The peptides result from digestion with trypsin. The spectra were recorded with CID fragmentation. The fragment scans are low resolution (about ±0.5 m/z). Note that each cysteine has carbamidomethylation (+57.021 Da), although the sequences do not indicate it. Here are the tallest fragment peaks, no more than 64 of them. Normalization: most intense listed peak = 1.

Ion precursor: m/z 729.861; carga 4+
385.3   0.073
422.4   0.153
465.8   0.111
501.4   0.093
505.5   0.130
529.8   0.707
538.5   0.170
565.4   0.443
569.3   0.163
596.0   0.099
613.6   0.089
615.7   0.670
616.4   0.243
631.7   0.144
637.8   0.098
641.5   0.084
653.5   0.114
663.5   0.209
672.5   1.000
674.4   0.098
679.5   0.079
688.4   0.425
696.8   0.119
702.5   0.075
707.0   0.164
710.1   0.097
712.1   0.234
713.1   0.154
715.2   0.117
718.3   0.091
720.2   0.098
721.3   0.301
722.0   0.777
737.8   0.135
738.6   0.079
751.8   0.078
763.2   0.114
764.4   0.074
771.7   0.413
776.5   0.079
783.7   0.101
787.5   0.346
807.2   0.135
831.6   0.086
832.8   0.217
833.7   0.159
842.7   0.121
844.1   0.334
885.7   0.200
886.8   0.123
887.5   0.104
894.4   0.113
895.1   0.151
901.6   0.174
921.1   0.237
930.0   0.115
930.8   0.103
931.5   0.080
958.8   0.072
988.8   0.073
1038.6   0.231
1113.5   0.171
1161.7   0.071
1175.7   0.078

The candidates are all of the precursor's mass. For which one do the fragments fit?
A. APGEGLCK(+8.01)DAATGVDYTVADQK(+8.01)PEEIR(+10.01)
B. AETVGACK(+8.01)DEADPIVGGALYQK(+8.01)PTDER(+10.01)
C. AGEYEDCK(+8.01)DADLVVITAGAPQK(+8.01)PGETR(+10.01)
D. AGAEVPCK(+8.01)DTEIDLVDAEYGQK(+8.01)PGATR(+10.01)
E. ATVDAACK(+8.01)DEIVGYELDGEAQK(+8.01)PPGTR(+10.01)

AGEYEDCK(+8.01)DADLVVITAGAPQK(+8.01)PGETR(+10.01), candidate C. Ion types: b and y; matched: 5 for A, 7 for B, 26 for C, 2 for D and 9 for E.

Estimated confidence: very high
Assigned peaks: y13^2+ 672.5 | y14^2+ 722.0 | y12^2+ 615.7 | y11^2+ 565.4 | b12^2+ 688.4 | y15^2+ 771.7 | b14^2+ 787.5 | b15^2+ 844.1 | y18^2+ or b17-H2O^2+ 921.1 | y5 569.3 | b11^2+ 631.7 | b13^2+ 737.8 | b17^2+ 930.0 | b16^2+ 894.4 | y8^2+ 465.8 | y9^2+ 501.4 | y21^3+ 751.8 | b18^2+ 958.8